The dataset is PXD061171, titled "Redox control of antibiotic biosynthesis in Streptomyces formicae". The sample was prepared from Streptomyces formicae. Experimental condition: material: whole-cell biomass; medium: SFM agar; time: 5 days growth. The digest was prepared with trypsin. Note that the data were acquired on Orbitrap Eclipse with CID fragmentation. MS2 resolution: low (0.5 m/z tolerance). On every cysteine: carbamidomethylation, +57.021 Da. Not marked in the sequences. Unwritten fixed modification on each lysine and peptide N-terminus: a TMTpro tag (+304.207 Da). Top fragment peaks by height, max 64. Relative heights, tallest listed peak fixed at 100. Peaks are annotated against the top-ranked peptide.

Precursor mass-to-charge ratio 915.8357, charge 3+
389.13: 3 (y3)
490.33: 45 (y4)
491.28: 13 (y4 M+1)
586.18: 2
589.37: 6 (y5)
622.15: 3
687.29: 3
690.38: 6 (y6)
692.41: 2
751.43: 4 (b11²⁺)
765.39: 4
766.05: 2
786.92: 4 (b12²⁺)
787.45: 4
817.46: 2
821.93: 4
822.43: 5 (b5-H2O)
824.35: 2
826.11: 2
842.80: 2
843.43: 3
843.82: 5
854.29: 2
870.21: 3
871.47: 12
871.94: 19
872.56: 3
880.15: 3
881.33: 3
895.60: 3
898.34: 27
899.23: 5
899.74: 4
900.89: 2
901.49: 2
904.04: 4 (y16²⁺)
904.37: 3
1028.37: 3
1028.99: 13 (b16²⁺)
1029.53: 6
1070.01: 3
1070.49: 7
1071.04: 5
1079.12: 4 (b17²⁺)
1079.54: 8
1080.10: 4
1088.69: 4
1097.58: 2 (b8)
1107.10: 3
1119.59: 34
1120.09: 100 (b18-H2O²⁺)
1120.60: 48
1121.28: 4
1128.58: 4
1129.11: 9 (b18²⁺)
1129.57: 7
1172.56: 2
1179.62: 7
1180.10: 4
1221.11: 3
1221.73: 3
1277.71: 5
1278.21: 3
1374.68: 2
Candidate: AATYEVASYIQAIEQLTVTTLR
Probability correct: 90%
Molecular formula: C117[13C]7H202N28[15N]2O39
Calculated monoisotopic mass: 2744.4921 Da
Mass error: -2.5 ppm
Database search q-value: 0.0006
Order taken from the database: A1-V6, A7-S8, Y9-Q11, I13-L16, T20-R22